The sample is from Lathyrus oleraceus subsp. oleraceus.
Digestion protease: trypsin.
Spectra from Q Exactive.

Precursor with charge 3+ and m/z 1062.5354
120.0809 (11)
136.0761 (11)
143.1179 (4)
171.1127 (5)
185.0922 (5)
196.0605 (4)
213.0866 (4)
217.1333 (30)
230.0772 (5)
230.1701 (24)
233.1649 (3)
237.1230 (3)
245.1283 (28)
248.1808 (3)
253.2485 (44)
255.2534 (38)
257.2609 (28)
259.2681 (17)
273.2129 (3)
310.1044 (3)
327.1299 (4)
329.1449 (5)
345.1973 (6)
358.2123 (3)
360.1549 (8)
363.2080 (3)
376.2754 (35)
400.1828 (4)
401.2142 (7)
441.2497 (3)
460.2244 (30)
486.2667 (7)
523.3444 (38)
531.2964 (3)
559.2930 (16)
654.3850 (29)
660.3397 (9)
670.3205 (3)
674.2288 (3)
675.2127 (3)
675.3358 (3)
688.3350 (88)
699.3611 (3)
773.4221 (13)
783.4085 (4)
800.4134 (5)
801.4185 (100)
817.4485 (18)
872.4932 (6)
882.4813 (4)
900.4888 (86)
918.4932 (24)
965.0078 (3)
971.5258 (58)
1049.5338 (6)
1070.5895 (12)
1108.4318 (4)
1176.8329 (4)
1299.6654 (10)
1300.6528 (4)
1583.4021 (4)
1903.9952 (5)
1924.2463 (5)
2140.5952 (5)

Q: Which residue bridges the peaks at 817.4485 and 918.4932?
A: The distance between the peaks is 101.0447, which fits the residue mass of threonine (T), 101.0477.

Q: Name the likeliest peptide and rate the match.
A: [+229.1629]-DDVELVAVNDPFITTDYMTYMFK[+229.1629]
Conf.: 99%

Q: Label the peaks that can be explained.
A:
imm(F) 120.08
imm(Y) 136.08
int(VA-CO) 143.12
int(VA) 171.11
int(DP-CO) 185.09
int(DP) 213.09
int(PF-CO) 217.13
int(ND) 230.08
whole tag 230.17
int(PF) 245.13
int(NDP) 327.13
int(VND) 329.14
b(1) 345.20
int(PFI) 358.21
int(DPF) 360.15
y(1) 376.28
int(AVND) 400.18
b(2) 460.22
y(2) 523.34
a(3) 531.30
b(3) 559.29
y(3) 654.39
a(4) 660.34
b(4)-H2O 670.32
int(PFITTD) 675.34
b(4) 688.34
a(5) 773.42
b(5)-H2O 783.41
b(5) 801.42
y(4) 817.45
a(6) 872.49
b(6)-H2O 882.48
b(6) 900.49
y(5) 918.49
b(7) 971.53
y(6) 1049.53
b(8) 1070.59
b(10) 1299.67

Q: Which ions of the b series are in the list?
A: b1, b2, b3, b4, b5, b6, b7, b8 and b10.

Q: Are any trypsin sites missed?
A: None present.

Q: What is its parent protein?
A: Glyceraldehyde-3-phosphate dehydrogenase, cytosolic (GAPC1, P34922, Pisum sativum), residues 27 to 49; number of other genes with the same peptide: 4.